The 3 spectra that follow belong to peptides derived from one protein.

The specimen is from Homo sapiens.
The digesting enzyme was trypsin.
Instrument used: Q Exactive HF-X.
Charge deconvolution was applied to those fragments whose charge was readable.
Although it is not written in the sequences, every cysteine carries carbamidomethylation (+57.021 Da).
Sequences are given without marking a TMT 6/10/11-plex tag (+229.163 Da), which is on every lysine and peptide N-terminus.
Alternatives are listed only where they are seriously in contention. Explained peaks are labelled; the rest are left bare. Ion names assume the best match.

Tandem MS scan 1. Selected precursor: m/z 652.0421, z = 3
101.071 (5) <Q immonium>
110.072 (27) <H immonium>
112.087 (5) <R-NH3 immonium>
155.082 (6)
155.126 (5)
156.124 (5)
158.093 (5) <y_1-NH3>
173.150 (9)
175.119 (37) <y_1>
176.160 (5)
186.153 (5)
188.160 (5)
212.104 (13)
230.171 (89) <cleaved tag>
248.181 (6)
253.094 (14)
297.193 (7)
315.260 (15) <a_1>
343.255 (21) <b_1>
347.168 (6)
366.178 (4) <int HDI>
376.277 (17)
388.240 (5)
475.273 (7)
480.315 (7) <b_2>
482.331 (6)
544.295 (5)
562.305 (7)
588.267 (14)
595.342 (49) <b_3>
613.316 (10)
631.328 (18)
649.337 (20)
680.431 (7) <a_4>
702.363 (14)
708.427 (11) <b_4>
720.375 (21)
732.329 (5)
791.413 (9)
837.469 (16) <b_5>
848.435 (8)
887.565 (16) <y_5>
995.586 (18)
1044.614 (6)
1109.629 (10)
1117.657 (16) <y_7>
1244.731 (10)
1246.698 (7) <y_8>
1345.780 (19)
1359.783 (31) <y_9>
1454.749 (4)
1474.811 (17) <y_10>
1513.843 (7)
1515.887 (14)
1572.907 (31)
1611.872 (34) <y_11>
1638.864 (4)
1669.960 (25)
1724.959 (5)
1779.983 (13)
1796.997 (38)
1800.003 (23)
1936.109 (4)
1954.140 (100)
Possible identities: {"LHDIETENQKLR": "very strong, 99%"}

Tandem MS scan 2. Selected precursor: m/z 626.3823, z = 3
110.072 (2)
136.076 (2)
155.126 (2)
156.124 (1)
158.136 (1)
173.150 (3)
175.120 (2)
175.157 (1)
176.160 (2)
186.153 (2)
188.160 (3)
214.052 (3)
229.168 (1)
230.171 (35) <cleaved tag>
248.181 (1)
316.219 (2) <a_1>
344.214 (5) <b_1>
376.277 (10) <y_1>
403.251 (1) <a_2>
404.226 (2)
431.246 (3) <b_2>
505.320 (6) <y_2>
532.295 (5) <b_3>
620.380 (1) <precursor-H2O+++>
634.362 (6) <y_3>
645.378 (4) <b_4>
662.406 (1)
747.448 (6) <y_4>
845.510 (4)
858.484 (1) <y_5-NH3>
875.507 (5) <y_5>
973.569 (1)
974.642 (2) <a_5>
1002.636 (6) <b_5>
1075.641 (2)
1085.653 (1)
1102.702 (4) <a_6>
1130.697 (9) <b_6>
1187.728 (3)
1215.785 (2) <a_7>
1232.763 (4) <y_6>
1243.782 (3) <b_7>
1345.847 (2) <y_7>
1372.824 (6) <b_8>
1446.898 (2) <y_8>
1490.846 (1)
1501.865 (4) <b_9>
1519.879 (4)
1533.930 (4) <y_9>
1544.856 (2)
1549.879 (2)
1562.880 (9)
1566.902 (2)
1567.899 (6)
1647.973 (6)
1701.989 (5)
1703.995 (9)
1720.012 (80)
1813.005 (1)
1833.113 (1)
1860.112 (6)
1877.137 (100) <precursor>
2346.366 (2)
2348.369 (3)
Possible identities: {"NSTLKQLEEK": "very strong, 99%"}

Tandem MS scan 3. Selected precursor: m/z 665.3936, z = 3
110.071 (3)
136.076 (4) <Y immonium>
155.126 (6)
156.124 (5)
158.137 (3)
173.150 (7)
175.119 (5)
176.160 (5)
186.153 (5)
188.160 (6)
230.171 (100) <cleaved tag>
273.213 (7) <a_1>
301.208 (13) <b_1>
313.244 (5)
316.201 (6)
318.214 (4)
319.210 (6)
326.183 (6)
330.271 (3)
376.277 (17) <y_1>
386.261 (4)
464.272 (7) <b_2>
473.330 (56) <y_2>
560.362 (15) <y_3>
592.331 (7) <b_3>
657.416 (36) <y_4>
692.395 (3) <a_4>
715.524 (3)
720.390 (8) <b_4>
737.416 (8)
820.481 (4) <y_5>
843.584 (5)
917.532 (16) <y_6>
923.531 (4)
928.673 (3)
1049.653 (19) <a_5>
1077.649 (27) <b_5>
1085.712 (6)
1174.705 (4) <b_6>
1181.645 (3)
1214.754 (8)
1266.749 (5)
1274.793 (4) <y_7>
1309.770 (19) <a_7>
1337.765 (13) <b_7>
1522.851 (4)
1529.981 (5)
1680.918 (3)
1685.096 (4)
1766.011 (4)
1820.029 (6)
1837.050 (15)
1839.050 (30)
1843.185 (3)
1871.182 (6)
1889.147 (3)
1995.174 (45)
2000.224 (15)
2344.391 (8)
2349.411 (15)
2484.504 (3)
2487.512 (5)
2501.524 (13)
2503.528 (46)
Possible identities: {"AYQQKPYPSPK": "very strong, 99%"}

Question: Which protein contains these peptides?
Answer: Homeobox protein cut-like 1 (CUX1, P39880).